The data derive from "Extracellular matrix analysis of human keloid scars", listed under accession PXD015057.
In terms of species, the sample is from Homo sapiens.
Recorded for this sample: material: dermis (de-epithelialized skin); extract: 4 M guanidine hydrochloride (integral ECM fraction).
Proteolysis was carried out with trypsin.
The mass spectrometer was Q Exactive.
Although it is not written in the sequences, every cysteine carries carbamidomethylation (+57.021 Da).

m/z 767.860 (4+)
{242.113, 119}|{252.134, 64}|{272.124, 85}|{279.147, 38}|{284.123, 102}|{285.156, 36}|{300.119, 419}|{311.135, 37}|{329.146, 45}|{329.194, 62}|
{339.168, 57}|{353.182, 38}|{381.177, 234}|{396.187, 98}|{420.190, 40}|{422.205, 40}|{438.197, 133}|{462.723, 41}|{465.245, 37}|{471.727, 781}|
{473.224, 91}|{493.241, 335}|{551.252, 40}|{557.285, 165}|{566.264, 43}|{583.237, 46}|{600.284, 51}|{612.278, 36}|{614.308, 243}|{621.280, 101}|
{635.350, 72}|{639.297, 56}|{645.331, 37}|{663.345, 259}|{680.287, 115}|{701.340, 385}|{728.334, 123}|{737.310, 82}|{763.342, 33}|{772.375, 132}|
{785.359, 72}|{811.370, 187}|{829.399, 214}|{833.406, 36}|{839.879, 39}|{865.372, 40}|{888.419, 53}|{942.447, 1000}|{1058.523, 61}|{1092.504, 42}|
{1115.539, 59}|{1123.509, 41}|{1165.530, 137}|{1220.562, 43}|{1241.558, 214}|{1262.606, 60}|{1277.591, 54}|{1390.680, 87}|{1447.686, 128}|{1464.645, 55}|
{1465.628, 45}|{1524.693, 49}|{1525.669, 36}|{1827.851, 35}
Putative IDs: {"GLP(ox)GPPGAP(ox)GPQGFQGPPGEP(ox)GEP(ox)GASGPMGPR": "35%", "GLPGPP(ox)GAP(ox)GPQGFQGPPGEP(ox)GEP(ox)GASGPMGPR": "35%"}
Matched peaks (best match):
242.113,internal-GAP(ox)
252.134,internal-GPP
279.147,y5++
284.123,internal-PGE
300.119,internal-GEP(ox)
329.146,internal-P(ox)GAS
329.194,y3
339.168,internal-PGAP(ox)
381.177,internal-PPGE
396.187,internal-P(ox)GPQ
422.205,internal-P(ox)GPPG
462.723,y10-H2O++
471.727,y10++
493.241,internal-P(ox)GPPGA
557.285,y5
583.237,internal-PGEP(ox)GE
612.278,y13-H2O++
614.308,y6
621.280,y13++
635.350,a8
645.331,b8-H2O
663.345,b8
701.340,y7
772.375,y8
811.370,y17++
829.399,y9
833.406,b10
839.879,y18++
942.447,y10
1058.523,b12
1115.539,b13
1241.558,y13
1262.606,b14
1390.680,b15
1447.686,b16
1524.693,y16
1827.851,b20